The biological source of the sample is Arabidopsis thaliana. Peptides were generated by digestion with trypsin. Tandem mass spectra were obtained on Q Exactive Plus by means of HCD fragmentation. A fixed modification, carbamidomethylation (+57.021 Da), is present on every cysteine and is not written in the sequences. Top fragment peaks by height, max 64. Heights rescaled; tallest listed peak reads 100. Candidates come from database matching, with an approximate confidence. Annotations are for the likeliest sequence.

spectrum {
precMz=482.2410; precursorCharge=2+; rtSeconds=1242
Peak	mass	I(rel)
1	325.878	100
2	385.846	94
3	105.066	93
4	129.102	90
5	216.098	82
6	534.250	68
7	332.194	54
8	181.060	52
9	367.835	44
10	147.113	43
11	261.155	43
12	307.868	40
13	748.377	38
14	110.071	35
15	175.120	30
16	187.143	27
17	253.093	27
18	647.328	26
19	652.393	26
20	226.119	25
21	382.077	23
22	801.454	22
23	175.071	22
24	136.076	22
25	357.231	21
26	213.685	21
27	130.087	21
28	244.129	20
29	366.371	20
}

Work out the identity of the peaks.
147.11 = y1; 261.16 = y2; 332.19 = y3; 534.25 = y5; 647.33 = y6; 748.38 = y7; 216.10 = b2; 129.10 = y1-H2O; 130.09 = y1-NH3; 244.13 = y2-NH3

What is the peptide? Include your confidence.
SQTLSDANK
Probability correct: 99%
Not ruled out: -

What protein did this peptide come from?
Endoplasmin homolog (HSP90-7, Q9STX5), residues 690 to 698 (shared; other genes: 3).

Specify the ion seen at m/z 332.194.
m/z: 332.194 | Ion: y3 | Description: the last 3 residues (ANK), charge 1+